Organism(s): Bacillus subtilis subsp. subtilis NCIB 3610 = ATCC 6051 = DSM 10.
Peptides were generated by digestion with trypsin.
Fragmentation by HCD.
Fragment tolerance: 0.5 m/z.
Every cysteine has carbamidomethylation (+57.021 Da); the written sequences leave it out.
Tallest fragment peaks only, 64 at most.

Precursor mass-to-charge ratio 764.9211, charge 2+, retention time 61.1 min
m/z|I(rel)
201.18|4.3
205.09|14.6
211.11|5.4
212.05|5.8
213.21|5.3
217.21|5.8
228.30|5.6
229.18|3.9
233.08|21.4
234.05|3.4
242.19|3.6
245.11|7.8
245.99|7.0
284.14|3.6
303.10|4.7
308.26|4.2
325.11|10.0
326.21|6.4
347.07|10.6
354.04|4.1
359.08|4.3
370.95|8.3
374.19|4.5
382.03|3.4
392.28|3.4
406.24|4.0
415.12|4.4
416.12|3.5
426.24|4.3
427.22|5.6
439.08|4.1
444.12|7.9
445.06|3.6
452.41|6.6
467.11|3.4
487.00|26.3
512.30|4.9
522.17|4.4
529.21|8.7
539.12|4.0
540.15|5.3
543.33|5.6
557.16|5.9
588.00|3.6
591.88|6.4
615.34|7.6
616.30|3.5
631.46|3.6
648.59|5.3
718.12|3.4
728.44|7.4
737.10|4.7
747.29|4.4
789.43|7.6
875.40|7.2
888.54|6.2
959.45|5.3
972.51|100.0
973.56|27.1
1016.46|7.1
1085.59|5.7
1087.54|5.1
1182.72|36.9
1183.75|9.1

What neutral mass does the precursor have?
Applying (m/z − 1.00728) × 2 yields 1527.828 Da.

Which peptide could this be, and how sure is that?
1) TMNPLPFLQALQR	0.99

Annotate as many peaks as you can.
- a2, 205.09
- b2, 233.08
- y2, 303.10
- b3, 347.07
- b4-H2O, 426.24
- b4-NH3, 427.22
- b4, 444.12
- y8²⁺, 487.00
- a5, 529.21
- b5-H2O, 539.12
- b5-NH3, 540.15
- y9²⁺, 543.33
- b5, 557.16
- y10²⁺, 591.88
- y5, 615.34
- y5 M+1, 616.30
- y6, 728.44
- y7, 875.40
- y8, 972.51
- y8 M+1, 973.56
- y9, 1085.59
- y10, 1182.72
- y10 M+1, 1183.75